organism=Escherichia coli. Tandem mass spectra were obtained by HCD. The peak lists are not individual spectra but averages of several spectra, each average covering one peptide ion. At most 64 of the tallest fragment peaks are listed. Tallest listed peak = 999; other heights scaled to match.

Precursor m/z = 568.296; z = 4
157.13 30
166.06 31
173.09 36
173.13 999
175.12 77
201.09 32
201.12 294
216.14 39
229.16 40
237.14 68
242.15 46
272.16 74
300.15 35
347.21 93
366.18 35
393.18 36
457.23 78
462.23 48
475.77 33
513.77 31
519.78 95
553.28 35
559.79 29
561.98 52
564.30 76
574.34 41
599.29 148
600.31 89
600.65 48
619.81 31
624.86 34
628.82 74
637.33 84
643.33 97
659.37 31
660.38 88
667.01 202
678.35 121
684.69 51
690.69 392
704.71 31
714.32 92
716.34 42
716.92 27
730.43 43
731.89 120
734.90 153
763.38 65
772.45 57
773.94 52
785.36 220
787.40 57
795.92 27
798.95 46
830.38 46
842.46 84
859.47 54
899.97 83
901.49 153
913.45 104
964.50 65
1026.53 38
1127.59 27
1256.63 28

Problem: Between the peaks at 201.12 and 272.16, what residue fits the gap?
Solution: Gap 71.04: alanine (A), residue mass 71.04.

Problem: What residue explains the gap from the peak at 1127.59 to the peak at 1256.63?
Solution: The gap amounts to 129.04; the matching residue is glutamate (E) at residue mass 129.04.

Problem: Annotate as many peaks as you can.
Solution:
ion	m/z
y1 +R	175.12
y3 +AT	347.21
y4 +D	462.23
y5 +H	599.29
y5++	300.15
y6 +D	714.32
y7 +A	785.36
y7++	393.18
y8 +K	913.45
y8++	457.23
y9 +L	1026.53
y9++	513.77
y10 +T	1127.59
y10++	564.30
y11 +E	1256.63
y11++	628.82
y12++ +V	678.35
y13++ +L	734.90
y14++ +K	798.95
y15++ +S	842.46
y15+++	561.98
y16++ +D	899.97
y17++ +E	964.50
y17+++	643.33
y18+++ +A	667.01
y19+++ +A	690.69
b2 +SL	201.12
b3 +A	272.16
y11-H2O++	619.81
a2	173.13
internal AT	173.09
internal AE	201.09
internal SK	216.14

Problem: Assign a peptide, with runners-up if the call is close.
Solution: SLAAEDSKLVETLKADHDATR (almost certain, 99%)

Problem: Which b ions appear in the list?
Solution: b2 and b3.

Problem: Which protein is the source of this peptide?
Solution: 2',3'-cyclic-nucleotide 2'-phosphodiesterase/3'-nucleotidase (cpdB, P08331), residues 329 to 349.

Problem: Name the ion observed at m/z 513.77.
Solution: m/z 513.77 is labelled y9++, which refers to the last 9 residues (LKADHDATR), charge 2+.